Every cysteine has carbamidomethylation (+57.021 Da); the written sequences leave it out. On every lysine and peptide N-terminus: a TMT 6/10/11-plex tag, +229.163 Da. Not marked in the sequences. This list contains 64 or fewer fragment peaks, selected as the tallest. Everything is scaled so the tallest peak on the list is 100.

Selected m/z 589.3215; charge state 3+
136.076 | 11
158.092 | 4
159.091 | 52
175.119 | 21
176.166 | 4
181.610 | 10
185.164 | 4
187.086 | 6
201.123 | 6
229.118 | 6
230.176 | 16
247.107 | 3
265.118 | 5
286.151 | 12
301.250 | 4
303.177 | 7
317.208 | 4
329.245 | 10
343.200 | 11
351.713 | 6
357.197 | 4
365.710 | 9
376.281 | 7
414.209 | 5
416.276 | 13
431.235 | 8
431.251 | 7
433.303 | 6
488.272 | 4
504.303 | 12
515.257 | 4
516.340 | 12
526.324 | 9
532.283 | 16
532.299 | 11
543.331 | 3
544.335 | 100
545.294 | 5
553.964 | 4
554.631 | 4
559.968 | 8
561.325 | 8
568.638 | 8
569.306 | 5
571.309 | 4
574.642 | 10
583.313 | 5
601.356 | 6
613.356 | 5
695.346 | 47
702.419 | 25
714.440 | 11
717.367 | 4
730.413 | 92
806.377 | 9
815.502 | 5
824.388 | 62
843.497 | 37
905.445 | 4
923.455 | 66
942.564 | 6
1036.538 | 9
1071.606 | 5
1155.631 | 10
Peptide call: VSQWLVEYTQQR
Certainty: confident
Mods: only the fixed ones | Elemental formula: C77[13C]4H125N20[15N]O23 | Calculated mass: 1764.9362 Da | Error: +3.7 ppm | Bond coverage: 11 of 11 | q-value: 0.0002 | Species: Escherichia coli | Measured neutral mass: 1764.943 Da | Order taken from the database: none
Peaks accounted for: 136.076 -> immonium Y; 158.092 -> y1-NH3; 159.091 -> immonium W; 175.119 -> y1; 201.123 -> int VE-CO; 229.118 -> int VE; 247.107 -> int YT-H2O; 265.118 -> int YT; 286.151 -> y2-NH3; 303.177 -> y2; 329.245 -> b1; 414.209 -> y3-NH3; 416.276 -> b2; 431.235 -> y3; 515.257 -> y4-NH3; 516.340 -> a3; 526.324 -> b3-H2O; 532.283 -> y4; 544.335 -> b3; 583.313 -> parent-H2O^3+; 695.346 -> y5; 730.413 -> b4; 806.377 -> y6-H2O; 815.502 -> a5; 824.388 -> y6; 843.497 -> b5; 905.445 -> y7-H2O; 923.455 -> y7; 942.564 -> b6; 1036.538 -> y8; 1071.606 -> b7

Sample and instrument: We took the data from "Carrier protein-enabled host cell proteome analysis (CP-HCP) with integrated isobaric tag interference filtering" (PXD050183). Organism(s): Escherichia coli. Conditions of this sample: strain: DH5-alpha; material: cell lysate digest; medium: LB broth. The enzyme used for digestion was trypsin. Recorded with HCD fragmentation (instrument: Orbitrap Fusion).